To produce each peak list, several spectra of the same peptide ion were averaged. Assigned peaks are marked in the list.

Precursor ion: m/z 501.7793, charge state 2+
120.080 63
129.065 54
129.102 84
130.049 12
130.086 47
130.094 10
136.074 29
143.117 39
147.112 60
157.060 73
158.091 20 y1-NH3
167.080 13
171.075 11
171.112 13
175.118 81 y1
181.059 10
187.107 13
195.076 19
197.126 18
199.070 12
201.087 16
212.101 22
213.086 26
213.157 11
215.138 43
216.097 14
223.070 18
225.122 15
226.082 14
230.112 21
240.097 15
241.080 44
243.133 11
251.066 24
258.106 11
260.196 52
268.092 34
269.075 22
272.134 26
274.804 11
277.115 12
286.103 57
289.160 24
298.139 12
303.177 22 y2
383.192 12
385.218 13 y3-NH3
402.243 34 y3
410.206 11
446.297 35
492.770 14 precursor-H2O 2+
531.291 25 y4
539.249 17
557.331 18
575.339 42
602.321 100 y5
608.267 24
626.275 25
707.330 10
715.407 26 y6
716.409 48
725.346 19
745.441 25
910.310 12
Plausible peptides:
* MRLAEVQR: likely, 80%
* TLKEEVQR: unlikely, 20%

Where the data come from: Biological source: Homo sapiens. Fragmentation | HCD.